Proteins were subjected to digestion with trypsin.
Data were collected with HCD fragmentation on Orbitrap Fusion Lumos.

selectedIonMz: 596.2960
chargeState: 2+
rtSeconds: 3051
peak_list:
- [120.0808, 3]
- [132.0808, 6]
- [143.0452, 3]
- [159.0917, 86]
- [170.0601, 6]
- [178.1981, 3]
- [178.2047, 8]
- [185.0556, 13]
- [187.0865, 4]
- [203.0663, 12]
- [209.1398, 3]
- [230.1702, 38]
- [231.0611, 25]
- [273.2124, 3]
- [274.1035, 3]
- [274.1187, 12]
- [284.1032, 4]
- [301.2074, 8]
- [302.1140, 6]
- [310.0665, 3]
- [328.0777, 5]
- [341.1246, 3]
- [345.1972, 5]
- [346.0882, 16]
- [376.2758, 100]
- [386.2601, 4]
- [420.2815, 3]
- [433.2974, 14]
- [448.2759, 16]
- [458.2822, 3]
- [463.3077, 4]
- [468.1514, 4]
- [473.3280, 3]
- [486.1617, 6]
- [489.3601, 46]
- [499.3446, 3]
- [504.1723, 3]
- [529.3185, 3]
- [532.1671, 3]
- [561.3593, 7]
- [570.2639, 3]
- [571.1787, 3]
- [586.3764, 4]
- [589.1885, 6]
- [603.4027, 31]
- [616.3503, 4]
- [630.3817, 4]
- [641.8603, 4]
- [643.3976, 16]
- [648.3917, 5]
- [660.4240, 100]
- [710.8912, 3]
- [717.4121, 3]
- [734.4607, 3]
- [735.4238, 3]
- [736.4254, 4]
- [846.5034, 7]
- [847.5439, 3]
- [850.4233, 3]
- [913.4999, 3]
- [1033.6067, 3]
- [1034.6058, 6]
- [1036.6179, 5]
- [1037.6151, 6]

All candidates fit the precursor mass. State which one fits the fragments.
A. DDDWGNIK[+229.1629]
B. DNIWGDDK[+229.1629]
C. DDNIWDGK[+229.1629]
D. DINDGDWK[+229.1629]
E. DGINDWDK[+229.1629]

The answer is DDDWGNIK[+229.1629], option A. b and y ion matches: 9 for A, 1 for B, 3 for C, 1 for D and 1 for E.

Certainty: secure, 99%
Fragment ions:
660.4240: y4
376.2758: y1
159.0917: immonium W
489.3601: y2
230.1702: whole tag
603.4027: y3
231.0611: b2
346.0882: b3
643.3976: y4-17
203.0663: a2
274.1187: internal-DW-28
846.5034: y5
589.1885: b5
302.1140: internal-DW
328.0777: b3-18
586.3764: y3-17
532.1671: b4
504.1723: a4
571.1787: b5-18